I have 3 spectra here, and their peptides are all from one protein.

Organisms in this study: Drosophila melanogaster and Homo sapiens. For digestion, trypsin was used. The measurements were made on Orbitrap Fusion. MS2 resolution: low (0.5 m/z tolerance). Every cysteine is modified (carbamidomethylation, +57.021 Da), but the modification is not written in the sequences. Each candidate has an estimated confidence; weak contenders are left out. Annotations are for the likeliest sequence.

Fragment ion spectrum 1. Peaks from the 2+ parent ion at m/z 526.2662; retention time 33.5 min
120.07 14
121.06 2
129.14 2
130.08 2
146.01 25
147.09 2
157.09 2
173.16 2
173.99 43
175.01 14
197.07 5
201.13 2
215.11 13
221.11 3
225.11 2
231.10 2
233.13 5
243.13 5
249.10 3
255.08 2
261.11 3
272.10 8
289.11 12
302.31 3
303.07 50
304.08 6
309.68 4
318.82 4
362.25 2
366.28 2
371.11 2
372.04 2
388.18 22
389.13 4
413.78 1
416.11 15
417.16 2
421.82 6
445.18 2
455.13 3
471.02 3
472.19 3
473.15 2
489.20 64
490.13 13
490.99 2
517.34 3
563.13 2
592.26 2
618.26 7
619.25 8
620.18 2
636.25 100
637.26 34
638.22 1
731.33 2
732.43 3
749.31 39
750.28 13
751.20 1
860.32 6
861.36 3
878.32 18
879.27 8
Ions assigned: {"y5+": 636.25, "y4+": 489.20, "b2+": 303.07, "b1+": 173.99, "y6+": 749.31, "y5+ 13C": 637.26, "a1+": 146.01, "y3+": 388.18, "y7+": 878.32, "b3+": 416.11, "y1+": 175.01, "imm. F": 120.07, "y4+ 13C": 490.13, "y6+ 13C": 750.28, "y2+": 289.11, "y5-NH3+": 619.25, "y7+ 13C": 879.27, "y2-NH3+": 272.10, "y5-H2O+": 618.26, "y3+ 13C": 389.13, "y6-NH3+": 732.43, "prec-H2O++": 517.34, "y3-NH3+": 371.11, "y5-NH3+ 13C": 620.18, "b3+ 13C": 417.16}
ID: (+42.01)-MELFTVNR
Probability correct: 0.99
Next best: none found

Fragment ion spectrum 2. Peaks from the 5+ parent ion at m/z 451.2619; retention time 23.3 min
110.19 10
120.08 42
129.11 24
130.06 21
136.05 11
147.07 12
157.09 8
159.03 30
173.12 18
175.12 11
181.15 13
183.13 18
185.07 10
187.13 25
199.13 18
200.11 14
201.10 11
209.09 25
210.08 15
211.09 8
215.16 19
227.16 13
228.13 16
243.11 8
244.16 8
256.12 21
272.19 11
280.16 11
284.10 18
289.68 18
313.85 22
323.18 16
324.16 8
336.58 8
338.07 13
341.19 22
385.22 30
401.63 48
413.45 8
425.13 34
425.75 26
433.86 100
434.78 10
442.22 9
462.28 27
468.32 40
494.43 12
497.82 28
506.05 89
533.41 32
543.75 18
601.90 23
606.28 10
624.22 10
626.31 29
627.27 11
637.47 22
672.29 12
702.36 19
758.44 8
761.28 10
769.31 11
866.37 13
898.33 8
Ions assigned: {"y7++": 433.86, "y13+++": 506.05, "y10+++": 401.63, "imm. F": 120.08, "y12+++": 468.32, "y9++": 533.41, "imm. W": 159.03, "y10++": 601.90, "y11++": 637.47, "b3+": 341.19, "b3-H2O+": 323.18, "b2+": 228.13, "y7+": 866.37, "y5+": 672.29, "y1+": 175.12, "y2+": 272.19, "y6+": 769.31, "b5+": 624.22, "imm. H": 110.19, "y13++": 758.44, "y5++": 336.58, "y1-H2O+": 157.09}
ID: QVIPWILEAHAKPPPFRPR
Probability correct: 0.99
Next best: none found

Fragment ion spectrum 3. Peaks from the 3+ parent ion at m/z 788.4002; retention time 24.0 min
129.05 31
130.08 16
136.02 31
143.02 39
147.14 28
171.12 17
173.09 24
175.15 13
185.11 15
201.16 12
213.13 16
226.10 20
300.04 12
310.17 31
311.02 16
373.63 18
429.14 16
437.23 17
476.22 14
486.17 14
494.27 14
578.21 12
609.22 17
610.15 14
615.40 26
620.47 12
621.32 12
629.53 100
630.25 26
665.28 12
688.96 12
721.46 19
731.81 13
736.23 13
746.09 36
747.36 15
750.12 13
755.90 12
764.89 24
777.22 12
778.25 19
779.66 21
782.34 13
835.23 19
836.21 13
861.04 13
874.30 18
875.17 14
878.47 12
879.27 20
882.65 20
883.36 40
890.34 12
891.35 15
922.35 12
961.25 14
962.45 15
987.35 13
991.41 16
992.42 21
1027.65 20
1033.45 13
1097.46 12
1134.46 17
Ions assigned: {"y15++": 883.36, "a2+": 143.02, "y6+": 746.09, "y1-H2O+": 129.05, "y2+": 310.17, "imm. Y": 136.02, "y1+": 147.14, "y10++ or b12-H2O++": 615.40, "y13++": 764.89, "b19++": 1027.65, "b8+": 835.23, "y12++": 721.46, "y6++": 373.63, "y7+": 874.30, "b11+": 1134.46, "y5+": 609.22, "b2+": 171.12, "b5+": 486.17, "y8++": 494.27, "prec-H2O+++": 782.34, "b8+ 13C": 836.21, "y19+++": 731.81, "b7+": 736.23, "y8+": 987.35, "y19++": 1097.46, "b9+": 922.35, "b13++": 688.96}
ID: GLGEEIHVSPDIEIQHAVEYK
Probability correct: 0.99
Next best: none found

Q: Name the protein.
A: Probable ATP-dependent RNA helicase Dbp73D (Dbp73D, P26802, Drosophila melanogaster).

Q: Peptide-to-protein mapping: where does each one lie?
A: MELFTVNR (1-8), QVIPWILEAHAKPPPFRPR (166-184), GLGEEIHVSPDIEIQHAVEYK (570-590).

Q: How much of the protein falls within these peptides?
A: 48 of 687 residues, which is 7%.